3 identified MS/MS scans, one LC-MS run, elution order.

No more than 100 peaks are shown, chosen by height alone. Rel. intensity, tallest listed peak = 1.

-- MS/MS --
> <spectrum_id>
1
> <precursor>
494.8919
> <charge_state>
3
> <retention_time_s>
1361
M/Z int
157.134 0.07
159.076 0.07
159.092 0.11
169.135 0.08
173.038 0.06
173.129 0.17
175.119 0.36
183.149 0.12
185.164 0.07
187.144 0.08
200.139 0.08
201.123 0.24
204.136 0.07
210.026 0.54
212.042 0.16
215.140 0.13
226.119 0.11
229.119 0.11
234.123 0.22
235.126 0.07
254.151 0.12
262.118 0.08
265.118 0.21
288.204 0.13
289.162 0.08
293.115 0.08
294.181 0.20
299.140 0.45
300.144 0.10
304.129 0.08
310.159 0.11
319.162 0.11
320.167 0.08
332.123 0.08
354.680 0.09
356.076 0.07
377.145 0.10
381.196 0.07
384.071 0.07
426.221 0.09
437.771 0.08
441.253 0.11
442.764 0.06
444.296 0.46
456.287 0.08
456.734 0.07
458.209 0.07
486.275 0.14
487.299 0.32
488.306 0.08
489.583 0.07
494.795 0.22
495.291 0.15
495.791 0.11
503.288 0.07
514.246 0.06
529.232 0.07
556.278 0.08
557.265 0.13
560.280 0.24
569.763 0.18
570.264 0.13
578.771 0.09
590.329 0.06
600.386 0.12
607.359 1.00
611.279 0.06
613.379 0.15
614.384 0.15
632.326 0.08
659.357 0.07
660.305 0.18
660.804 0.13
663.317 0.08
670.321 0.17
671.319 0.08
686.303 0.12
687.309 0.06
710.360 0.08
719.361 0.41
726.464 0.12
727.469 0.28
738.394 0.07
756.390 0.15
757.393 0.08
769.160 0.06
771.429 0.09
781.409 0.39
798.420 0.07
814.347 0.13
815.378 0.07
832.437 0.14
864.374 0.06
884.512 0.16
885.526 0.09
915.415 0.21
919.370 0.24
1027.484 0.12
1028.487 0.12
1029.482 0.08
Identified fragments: y2 +FK (294.181), y3 +F (441.253), y4 +D (556.278), y5 +N (670.321), y6 +K (798.420), y7^2 +N (456.734), y8 +D (1027.484), y8^2 (514.246), y9^2 +E (578.771), y10^2 +Y (660.305), y9-H2O^2 (569.763), a2 (299.140), a2+i (300.144), y9-H2O^2+i (570.264), y10^2+i (660.804), y5+i (671.319), y8+i (1028.487), y8+2i (1029.482)
Top candidate: YYEDNKNDFFK
Reliability: 90%
Could also be: none

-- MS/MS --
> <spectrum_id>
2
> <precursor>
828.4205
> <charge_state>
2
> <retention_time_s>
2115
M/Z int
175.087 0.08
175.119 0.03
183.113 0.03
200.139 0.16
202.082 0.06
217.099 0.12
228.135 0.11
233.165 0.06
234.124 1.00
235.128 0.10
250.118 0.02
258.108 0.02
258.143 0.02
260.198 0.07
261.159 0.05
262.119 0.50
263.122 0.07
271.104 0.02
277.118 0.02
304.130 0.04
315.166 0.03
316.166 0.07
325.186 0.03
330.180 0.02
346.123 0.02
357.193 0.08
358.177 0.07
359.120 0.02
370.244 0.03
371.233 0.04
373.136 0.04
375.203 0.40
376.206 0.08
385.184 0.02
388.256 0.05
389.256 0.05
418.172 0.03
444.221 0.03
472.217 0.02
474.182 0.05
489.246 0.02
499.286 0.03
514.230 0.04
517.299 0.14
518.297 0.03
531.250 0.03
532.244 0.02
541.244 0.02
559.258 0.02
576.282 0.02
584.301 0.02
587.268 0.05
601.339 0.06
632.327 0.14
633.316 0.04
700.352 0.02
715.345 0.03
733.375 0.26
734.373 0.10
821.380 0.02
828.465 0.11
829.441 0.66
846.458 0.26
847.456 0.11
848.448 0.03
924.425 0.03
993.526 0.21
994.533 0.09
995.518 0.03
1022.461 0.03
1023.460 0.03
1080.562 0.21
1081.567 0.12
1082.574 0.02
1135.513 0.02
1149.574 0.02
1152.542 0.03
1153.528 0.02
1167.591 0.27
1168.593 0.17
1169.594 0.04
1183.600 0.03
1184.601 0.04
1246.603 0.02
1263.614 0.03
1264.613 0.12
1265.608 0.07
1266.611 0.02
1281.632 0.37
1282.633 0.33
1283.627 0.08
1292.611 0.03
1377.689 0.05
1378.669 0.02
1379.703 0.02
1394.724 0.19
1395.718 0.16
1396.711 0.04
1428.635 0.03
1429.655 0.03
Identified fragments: y2 +IK (260.198), y3 +Q (388.256), y4 +E (517.299), y5 +D (632.327), y6 +T (733.375), y7 +L (846.458), y8 +F (993.526), y9 +S (1080.562), y10 +S (1167.591), y10^2 (584.301), y11 +N (1281.632), y12 +L (1394.724), b2 +NF (262.119), b3 +L (375.203), b4 +N (489.246), b5 +S (576.282), y3-H2O (370.244), y3-NH3 (371.233), y4-H2O (499.286), y10-H2O (1149.574), y11-H2O (1263.614), y11-NH3 (1264.613), y12-NH3 (1377.689), b3-H2O (357.193), b3-NH3 (358.177), b4-NH3 (472.217), b5-NH3 (559.258), a2 (234.124), internal LN-CO (200.139), internal NS (202.082), internal LN (228.135), internal FL-CO (233.165), internal EQ (258.108), internal FL (261.159), internal LNS (315.166), internal TDE (346.123), internal DEQ (373.136), internal TDEQ (474.182), a2+i (235.128), b2+i (263.122), b3+i (376.206), y6+i (734.373), y7+i (847.456), y8+i (994.533), y9+i (1081.567), y9+2i (1082.574), y10+i (1168.593), y10+2i (1169.594), y11-NH3+i (1265.608), y11-NH3+2i (1266.611), y11+i (1282.633), y11+2i (1283.627), y12+i (1395.718), y12+2i (1396.711)
Top candidate: NFLNSSFLTDEQIK
Reliability: 99%
Could also be: none

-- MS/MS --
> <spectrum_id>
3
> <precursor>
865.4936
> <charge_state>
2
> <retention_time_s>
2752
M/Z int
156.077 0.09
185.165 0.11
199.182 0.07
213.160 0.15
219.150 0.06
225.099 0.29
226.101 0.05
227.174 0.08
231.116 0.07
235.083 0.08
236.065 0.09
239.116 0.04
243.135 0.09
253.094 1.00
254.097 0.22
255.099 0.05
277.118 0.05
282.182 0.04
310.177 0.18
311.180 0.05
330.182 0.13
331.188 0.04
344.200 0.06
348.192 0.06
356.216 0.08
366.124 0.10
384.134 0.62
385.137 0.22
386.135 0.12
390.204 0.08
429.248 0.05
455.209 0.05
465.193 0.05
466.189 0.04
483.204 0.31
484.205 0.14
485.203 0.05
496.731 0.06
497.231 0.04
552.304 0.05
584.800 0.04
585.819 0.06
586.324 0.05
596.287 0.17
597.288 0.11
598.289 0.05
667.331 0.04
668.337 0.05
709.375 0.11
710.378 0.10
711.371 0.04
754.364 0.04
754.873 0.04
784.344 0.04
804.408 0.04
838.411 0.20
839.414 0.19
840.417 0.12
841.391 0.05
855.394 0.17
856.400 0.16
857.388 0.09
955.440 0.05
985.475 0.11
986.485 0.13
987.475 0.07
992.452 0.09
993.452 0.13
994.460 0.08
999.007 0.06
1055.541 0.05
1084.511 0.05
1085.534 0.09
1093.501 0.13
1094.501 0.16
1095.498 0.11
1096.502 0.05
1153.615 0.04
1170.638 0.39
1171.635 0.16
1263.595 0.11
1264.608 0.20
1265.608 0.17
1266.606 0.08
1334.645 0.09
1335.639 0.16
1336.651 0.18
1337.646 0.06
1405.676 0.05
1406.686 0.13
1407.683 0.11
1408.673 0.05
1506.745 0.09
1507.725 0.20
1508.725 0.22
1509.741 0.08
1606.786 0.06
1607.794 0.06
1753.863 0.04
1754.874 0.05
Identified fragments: y10 (1170.638), y10^2 (585.819), b2 +VL (213.160), y10-NH3 (1153.615), b4-H2O (429.248), a2 (185.165), y10^2+i (586.324), y10+i (1171.635)
Top candidate: VLFSLPENILENTLK
Reliability: 90%
Could also be: none
Apparently also in the isolation window: DHMVLLEFVTAAGITHGMDELYK (3+, m/z 864.10): b2 (253.094), y2 (310.177), b3 (384.134), b4 (483.204), y4 (552.304), b5 (596.287), y5 (667.331), b6 (709.375), b7 (838.411), y7 (855.394), b8 (985.475), y8 (992.452), y9 (1093.501), y12 (1334.645), y13 (1405.676)

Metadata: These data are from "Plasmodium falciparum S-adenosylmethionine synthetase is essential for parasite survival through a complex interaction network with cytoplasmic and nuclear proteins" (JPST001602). The sample: organism: Plasmodium falciparum; strain: NF54; extract: streptavidin pull-down of biotinylated proteins; method: nanoLC-MS/MS Orbitrap Exploris 480 DDA positive mode. Digest: trypsin. Fragmentation technique: HCD.